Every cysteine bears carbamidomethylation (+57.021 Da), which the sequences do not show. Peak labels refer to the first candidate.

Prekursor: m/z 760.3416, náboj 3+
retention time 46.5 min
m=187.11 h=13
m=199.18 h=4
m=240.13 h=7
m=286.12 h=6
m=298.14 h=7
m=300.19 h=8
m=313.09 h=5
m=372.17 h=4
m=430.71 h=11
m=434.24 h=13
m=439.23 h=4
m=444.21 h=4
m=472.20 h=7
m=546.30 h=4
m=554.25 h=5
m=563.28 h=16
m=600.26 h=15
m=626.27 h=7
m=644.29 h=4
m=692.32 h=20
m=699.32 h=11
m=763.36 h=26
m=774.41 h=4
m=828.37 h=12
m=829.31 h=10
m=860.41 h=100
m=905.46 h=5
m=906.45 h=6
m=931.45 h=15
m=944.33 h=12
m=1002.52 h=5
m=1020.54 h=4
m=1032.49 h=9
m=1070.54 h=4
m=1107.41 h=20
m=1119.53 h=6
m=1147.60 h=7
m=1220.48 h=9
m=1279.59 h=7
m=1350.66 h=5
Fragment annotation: {"240.13": "int(APA)", "286.12": "int(PMG)", "298.14": "int(PAE)", "372.17": "int(GWQ)", "430.71": "y8^2", "434.24": "y4", "472.20": "int(PMGW)", "563.28": "y5", "600.26": "int(PMGWQ)", "626.27": "b6-H2O", "644.29": "b6", "692.32": "y6", "699.32": "int(PMGWQV)", "763.36": "y7", "860.41": "y8", "931.45": "y9", "1032.49": "y10", "1119.53": "y11"}
Likeliest peptide: ATPMGWQVECSTAPAEEATSR (highly likely)
Calculated monoisotopic mass: 2277.9994 Da | Precursor mass error: +1.6 ppm | Matched intensity: 64% | Bond coverage: 9 of 20 | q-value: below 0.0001 | Organism: Leishmania mexicana | Stretches of unproven order: A1-W6, Q7-C10, A18-R21

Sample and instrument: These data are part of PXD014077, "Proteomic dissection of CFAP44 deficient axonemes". In terms of species, the sample is from Leishmania mexicana MHOM/GT/2001/U1103. The sample: strain: MHOM/GT/2001/U1103 Cas9 T7; material: flagellar skeletons (axonemes) of promastigotes; genotype: parental (Cas9 T7); extract: detergent- and salt-insoluble flagellar skeleton fraction. The peptides result from digestion with trypsin. Instrument = Q Exactive; fragmentation = HCD.